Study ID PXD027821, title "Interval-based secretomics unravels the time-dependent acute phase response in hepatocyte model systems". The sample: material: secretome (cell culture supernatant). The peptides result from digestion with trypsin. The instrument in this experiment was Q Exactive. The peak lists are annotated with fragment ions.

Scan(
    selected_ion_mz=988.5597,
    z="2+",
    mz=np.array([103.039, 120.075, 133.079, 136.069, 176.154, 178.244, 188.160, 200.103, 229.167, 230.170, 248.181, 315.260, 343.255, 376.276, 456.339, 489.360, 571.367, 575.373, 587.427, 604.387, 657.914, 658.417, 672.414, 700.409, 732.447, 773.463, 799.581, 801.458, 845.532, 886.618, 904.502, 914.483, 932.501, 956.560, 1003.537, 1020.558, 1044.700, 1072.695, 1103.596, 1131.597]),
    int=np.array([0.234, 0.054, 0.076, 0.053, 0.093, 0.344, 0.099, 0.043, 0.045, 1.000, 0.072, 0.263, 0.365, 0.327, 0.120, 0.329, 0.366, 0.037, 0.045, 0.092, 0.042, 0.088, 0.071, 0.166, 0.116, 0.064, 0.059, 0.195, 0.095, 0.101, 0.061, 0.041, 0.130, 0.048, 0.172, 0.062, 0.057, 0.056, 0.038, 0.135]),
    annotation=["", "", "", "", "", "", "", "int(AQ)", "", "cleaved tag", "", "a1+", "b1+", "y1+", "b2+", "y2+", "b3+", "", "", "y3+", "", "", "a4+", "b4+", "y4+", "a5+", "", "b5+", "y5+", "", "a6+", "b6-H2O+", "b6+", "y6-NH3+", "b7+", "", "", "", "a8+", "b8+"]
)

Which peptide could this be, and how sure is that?
[TMT6plex]-IIDETMAQLQDLK[TMT6plex]
Estimated confidence: 99%

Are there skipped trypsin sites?
Count: 0.

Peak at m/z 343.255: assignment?
Assignment for m/z 343.255: b1+, i.e. the first residue (I), charge 1+.

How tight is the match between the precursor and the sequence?
The calculated m/z comes out at 988.5606, for an error of -0.9 ppm.